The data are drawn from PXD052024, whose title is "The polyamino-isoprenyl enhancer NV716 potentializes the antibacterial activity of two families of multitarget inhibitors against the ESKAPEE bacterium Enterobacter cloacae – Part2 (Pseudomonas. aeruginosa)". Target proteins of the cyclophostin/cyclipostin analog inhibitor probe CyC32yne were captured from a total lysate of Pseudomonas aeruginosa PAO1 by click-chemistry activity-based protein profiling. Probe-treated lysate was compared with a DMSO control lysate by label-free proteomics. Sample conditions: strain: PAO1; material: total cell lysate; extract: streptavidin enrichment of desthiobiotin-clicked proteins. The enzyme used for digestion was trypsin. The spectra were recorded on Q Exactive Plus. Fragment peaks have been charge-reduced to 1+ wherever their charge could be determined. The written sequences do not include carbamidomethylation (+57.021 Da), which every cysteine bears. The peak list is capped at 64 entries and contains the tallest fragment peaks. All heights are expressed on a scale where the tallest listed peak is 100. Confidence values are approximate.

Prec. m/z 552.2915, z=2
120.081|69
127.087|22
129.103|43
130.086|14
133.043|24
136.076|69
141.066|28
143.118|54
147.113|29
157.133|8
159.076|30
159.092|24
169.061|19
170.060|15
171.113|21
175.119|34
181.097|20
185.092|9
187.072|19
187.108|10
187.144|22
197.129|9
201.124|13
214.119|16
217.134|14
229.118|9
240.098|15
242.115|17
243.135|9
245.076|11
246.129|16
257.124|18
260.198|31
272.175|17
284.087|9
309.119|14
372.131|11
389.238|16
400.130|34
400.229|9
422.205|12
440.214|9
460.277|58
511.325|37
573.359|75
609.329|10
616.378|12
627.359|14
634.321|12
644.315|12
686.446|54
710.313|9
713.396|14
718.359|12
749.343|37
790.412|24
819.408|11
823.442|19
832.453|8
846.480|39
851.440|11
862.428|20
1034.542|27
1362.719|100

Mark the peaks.
147.113,y1
260.198,y2
389.238,y3
460.277,y4
573.359,y5
686.446,y6
846.480,y7
187.072,b2
644.315,b6
129.103,y1-H2O
130.086,y1-NH3
169.061,b2-H2O
240.098,b3-H2O
400.130,b4-H2O
159.076,a2
133.043,imm(C(cam))

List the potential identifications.
1. EGACLIAELK	99%

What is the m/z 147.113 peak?
The signal at m/z 147.113 corresponds to y1, namely the last residue (K), charge 1+.

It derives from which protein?
Transcriptional regulatory protein AlgQ (algQ, P15275), residues 115 to 124.

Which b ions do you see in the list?
b2 and b6.